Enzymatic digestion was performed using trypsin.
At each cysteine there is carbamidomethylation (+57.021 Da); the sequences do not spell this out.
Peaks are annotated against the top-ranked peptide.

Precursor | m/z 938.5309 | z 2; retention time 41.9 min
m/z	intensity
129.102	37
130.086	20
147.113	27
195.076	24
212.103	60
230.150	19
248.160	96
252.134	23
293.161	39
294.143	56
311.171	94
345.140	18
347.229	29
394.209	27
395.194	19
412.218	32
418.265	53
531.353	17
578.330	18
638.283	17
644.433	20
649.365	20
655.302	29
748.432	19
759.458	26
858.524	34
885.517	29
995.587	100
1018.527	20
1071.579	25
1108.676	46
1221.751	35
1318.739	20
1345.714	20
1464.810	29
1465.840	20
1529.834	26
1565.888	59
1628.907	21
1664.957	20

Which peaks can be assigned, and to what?
995.587 y9; 248.160 y2; 311.171 b3; 212.103 b2; 1565.888 y14; 294.143 b3-17; 418.265 y4; 1108.676 y10; 293.161 b3-18; 129.102 y1-18; 1221.751 y11; 858.524 y8; 412.218 b4; 347.229 y3; 655.302 b6; 147.113 y1; 394.209 b4-18; 1529.834 b14; 759.458 y7; 195.076 b2-17; 1628.907 b15; 1345.714 b12; 1664.957 y15; 644.433 y6; 130.086 y1-17; 1018.527 b9; 230.150 y2-18; 395.194 b4-17; 345.140 internal TNE; 638.283 b6-17; 531.353 y5

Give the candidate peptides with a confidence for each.
NPVTNELIHVDLLAVTK [99%]